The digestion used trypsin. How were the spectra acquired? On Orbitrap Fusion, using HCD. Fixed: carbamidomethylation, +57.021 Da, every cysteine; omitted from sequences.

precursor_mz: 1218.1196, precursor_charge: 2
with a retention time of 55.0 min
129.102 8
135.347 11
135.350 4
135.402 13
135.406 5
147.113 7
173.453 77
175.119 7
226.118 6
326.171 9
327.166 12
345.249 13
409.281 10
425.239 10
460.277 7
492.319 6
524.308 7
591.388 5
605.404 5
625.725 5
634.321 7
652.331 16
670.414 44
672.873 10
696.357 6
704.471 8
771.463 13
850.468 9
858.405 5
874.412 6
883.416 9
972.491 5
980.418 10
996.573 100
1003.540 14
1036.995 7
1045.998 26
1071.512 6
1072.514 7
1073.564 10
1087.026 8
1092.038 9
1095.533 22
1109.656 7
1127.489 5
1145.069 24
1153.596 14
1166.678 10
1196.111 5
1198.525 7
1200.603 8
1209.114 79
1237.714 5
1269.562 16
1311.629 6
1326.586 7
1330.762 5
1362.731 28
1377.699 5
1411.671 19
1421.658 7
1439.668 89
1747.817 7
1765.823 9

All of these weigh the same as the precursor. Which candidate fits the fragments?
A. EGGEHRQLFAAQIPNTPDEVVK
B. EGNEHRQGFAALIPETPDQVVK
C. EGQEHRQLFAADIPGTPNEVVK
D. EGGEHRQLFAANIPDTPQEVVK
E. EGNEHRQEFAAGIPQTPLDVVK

E, namely EGNEHRQEFAAGIPQTPLDVVK.

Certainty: confident, 99%
Fragment annotation: 129.102 -> y1-H2O+, 147.113 -> y1+, 226.118 -> internal PQ, 326.171 -> internal PLD, 327.166 -> internal PQT, 345.249 -> y3+, 425.239 -> internal PLDV, 460.277 -> y4+, 524.308 -> internal PLDVV, 652.331 -> internal PQTPLD, 670.414 -> y6+, 771.463 -> y7+, 874.412 -> b16-H2O++, 883.416 -> b16++, 980.418 -> b8+, 996.573 -> y9+, 1003.540 -> y18++, 1036.995 -> b19-H2O++, 1045.998 -> b19++, 1087.026 -> b20-NH3++, 1095.533 -> b20++, 1109.656 -> y10+, 1127.489 -> b9+, 1145.069 -> b21++, 1153.596 -> y21++, 1166.678 -> y11+, 1198.525 -> b10+, 1209.114 -> precursor-H2O++, 1237.714 -> y12+, 1269.562 -> b11+, 1326.586 -> b12+, 1411.671 -> a13+, 1421.658 -> b13-H2O+, 1439.668 -> b13+, 1747.817 -> b16-H2O+, 1765.823 -> b16+